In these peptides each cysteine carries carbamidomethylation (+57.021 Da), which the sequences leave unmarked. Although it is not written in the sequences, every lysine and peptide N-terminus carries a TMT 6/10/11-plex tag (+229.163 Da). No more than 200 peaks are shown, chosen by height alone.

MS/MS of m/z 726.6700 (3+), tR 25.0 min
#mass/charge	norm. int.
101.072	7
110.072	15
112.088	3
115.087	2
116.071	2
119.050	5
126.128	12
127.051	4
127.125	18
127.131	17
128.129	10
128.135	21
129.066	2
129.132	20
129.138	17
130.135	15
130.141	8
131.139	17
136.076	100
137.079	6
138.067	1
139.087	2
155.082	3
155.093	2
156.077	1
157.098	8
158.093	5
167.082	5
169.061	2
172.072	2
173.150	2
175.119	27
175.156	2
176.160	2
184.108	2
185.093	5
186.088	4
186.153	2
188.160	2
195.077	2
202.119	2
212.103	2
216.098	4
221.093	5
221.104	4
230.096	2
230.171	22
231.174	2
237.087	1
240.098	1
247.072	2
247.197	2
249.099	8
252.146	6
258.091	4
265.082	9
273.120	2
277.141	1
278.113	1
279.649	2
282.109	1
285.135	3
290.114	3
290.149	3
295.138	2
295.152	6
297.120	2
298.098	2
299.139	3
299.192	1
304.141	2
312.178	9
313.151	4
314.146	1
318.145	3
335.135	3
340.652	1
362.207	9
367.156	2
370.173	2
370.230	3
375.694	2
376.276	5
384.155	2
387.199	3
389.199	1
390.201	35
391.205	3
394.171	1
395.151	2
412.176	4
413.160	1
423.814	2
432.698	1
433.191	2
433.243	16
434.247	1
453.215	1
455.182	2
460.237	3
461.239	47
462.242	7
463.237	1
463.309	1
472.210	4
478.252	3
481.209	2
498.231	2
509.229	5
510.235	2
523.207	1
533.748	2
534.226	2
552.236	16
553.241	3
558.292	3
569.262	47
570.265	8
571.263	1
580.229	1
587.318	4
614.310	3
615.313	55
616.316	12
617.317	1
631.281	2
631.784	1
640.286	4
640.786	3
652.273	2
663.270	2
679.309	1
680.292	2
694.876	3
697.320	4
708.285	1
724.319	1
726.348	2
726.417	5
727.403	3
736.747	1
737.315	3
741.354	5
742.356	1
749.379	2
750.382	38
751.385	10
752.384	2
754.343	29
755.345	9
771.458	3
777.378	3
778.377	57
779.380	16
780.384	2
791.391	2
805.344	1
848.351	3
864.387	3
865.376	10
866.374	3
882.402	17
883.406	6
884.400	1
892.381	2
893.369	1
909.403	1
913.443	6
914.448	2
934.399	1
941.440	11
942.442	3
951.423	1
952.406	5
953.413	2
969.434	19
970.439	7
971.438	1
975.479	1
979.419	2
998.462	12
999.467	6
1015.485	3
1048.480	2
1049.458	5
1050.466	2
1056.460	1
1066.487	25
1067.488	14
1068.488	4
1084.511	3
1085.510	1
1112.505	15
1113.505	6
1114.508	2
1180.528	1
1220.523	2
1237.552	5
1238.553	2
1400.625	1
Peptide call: CAPGYYGNPSQGQPCHR, high, 99%
Chemical formula: C89[13C]4H137N28[15N]O28S2; Monoisotopic mass: 2176.9734 Da; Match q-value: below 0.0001; Protein match: Basement membrane-specific heparan sulfate proteoglycan core protein (Hspg2, Q05793); Residues: 1249-1265; Protein's organism: Mus musculus; Residues the ladder does not order: none
Peaks accounted for: Imm-Q at 101.072 | Imm-H at 110.072 | Imm-R-NH3 at 112.088 | reporter ion at 126.128 | reporter ion at 127.125 | reporter ion at 127.131 | reporter ion at 128.129 | reporter ion at 128.135 | reporter ion at 129.132 | reporter ion at 129.138 | reporter ion at 130.135 | reporter ion at 130.141 | reporter ion at 131.139 | Imm-Y at 136.076 | Imm-Y isotope at 137.079 | internal PG at 155.082 | internal PS-CO at 157.098 | y1-NH3 at 158.093 | internal PS-H2O at 167.082 | internal GN at 172.072 | y1 at 175.119 | internal NP-CO at 184.108 | internal PS at 185.093 | internal QG at 186.088 | internal NP at 212.103 | internal SQ at 216.098 | internal GY at 221.093 | internal PC-CO at 230.096 | intact tag at 230.171 | intact tag isotope at 231.174 | internal PC at 258.091 | internal SQG at 273.120 | y4 2+ at 285.135 | internal PSQ-H2O at 295.138 | y2-NH3 at 295.152 | internal CH at 298.098 | y2 at 312.178 | internal PSQ at 313.151 | internal QGQ at 314.146 | internal PGY at 318.145 | internal YGN at 335.135 | y5-NH3 2+ at 340.652 | a1 at 362.207 | internal PSQG at 370.173 | internal GYY at 384.155 | b1 at 390.201 | b1 isotope at 391.205 | internal PCH at 395.151 | y7-NH3 2+ at 433.191 | a2 at 433.243 | a2 isotope at 434.247 | y3-NH3 at 455.182 | b2 at 461.239 | b2 isotope at 462.242 | y3 at 472.210 | internal PGYY at 481.209 | internal PSQGQ at 498.231 | internal QPCH at 523.207 | y9 2+ at 533.748 | y4-NH3 at 552.236 | y4-NH3 isotope at 553.241 | b3 at 558.292 | y4 at 569.262 | y4 isotope at 570.265 | y4 2nd isotope at 571.263 | a4 at 587.318 | b4 at 615.313 | b4 isotope at 616.316 | b4 2nd isotope at 617.317 | internal PGYYGN at 652.273 | y5-NH3 at 680.292 | y5 at 697.320 | y6-NH3 at 737.315 | a5 at 750.382 | a5 isotope at 751.385 | a5 2nd isotope at 752.384 | y6 at 754.343 | y6 isotope at 755.345 | b5 at 778.377 | b5 isotope at 779.380 | b5 2nd isotope at 780.384 | y7-NH3 at 865.376 | y7-NH3 isotope at 866.374 | y7 at 882.402 | y7 isotope at 883.406 | a6 at 913.443 | a6 isotope at 914.448 | b6 at 941.440 | b6 isotope at 942.442 | y8-H2O at 951.423 | y8-NH3 at 952.406 | y8-NH3 isotope at 953.413 | y8 at 969.434 | y8 isotope at 970.439 | y8 2nd isotope at 971.438 | b7 at 998.462 | b7 isotope at 999.467 | y9-H2O at 1048.480 | y9-NH3 at 1049.458 | y9-NH3 isotope at 1050.466 | y9 at 1066.487 | y9 isotope at 1067.488 | y9 2nd isotope at 1068.488 | a8 at 1084.511 | a8 isotope at 1085.510 | b8 at 1112.505 | b8 isotope at 1113.505 | b8 2nd isotope at 1114.508 | y10 at 1180.528 | y11-NH3 at 1220.523 | y11 at 1237.552 | y11 isotope at 1238.553 | y12 at 1400.625

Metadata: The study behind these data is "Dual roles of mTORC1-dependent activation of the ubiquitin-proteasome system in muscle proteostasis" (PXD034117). Taxonomy: Mus musculus. Experimental condition: material: skeletal muscle. Enzyme used for proteolysis: trypsin. Data were collected on Q Exactive HF.